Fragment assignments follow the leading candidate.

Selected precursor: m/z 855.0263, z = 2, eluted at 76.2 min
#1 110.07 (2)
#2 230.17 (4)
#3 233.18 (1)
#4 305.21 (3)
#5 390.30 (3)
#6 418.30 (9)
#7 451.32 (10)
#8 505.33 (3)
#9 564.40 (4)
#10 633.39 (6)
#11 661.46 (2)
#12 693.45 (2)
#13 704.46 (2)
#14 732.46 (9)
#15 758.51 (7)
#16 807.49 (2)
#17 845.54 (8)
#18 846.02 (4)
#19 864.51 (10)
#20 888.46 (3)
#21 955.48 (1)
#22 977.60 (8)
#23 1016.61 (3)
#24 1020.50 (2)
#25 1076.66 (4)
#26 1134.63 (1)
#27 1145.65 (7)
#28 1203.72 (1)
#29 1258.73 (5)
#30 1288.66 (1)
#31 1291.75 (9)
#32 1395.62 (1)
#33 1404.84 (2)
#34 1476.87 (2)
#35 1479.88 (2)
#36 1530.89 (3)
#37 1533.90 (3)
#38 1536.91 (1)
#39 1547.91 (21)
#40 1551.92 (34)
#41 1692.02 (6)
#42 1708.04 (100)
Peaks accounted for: [(451.32, "y1+ +K(tmtpro)"), (564.40, "y2+ +I"), (693.45, "y3+ +E"), (807.49, "y4+ +N"), (864.51, "y5+ +G"), (977.60, "y6+ +L"), (1076.66, "y7+ +V"), (1291.75, "y9+ +SQ"), (418.30, "b1+ +(tmtpro)-I"), (505.33, "b2+ +S"), (633.39, "b3+ +Q"), (732.46, "b4+ +V"), (845.54, "b5+ +L"), (1016.61, "b7+ +GN"), (1145.65, "b8+ +E"), (1258.73, "b9+ +I"), (390.30, "a1+"), (704.46, "a4+"), (846.02, "precursor-H2O++"), (305.21, "intact tag")]
First choice: (tmtpro)-ISQVLGNEIK(tmtpro) 99%
Modifications: a TMTpro tag on the N-terminus and a TMTpro tag on K10; Chemical formula: C64[13C]14H135N15[15N]4O22; Theoretical neutral mass: 1708.0380 Da; Precursor error: +0.0 ppm; Explained intensity: 35%; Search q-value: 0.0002; Protein's organism: Rattus norvegicus; Measured neutral mass: 1708.038 Da; Order not shown by the fragments: none

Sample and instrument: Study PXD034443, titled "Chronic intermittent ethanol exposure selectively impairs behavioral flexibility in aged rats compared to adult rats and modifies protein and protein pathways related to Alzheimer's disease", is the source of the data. The sample was obtained from Rattus norvegicus. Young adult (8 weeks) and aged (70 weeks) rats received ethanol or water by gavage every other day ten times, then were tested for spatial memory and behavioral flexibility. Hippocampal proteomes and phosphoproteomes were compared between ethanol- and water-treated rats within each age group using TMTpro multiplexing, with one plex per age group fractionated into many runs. Sample details: material: hippocampus; time: young adult (8 weeks old at start); tmt mix: ethanol gavage and water gavage rats; fraction: 11. Digestion enzyme: trypsin. Instrument of acquisition: Q Exactive HF.